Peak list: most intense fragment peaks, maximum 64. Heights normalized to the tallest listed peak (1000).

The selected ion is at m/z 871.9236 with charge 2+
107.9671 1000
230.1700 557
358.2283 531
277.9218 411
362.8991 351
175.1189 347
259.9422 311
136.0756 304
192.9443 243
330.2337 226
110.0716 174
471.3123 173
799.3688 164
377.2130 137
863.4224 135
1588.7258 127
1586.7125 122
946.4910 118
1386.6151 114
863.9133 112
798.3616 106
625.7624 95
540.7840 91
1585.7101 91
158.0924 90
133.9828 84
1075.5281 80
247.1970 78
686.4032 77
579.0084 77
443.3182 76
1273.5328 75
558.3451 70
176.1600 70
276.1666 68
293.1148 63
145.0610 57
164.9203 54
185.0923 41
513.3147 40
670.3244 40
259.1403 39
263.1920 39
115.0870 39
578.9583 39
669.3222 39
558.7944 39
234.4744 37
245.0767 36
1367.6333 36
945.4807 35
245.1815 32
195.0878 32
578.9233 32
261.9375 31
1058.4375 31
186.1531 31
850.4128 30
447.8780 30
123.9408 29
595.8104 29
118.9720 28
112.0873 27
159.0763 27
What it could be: {"[TMT6plex]-QLSQGSDEYETTR": "almost certain, 99%"}
PTMs: a TMT 6/10/11-plex tag on the N-terminus
Chemical formula: C69[13C]4H116N19[15N]O29
Theoretical neutral mass: 1741.8322 Da
Precursor error: +0.3 ppm
Matched intensity: 37%
Bond coverage: 9 of 12
Source protein: RNA polymerase II elongation factor ELL (Ell, O08856)
Protein positions: 540-552
Annotation: 112.0873 [R-NH3 immonium], 136.0756 [Y immonium], 158.0924 [y1-NH3], 175.1189 [y1], 230.1700 [intact tag], 259.1403 [y2-NH3], 276.1666 [y2], 330.2337 [a1], 358.2283 [b1], 377.2130 [y3], 443.3182 [a2], 471.3123 [b2], 558.3451 [b3], 669.3222 [y5], 686.4032 [b4], 798.3616 [y6], 945.4807 [b7]

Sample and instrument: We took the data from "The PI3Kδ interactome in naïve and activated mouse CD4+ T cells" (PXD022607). This one is from Mus musculus. Sample conditions: material: CD4+ T cell blasts; extract: streptavidin affinity purification; mixed: p110δ-AviTag vs control pull-down, unstimulated vs TCR-stimulated. Protease: trypsin. Precursors were fragmented using HCD; instrument: Q Exactive Plus.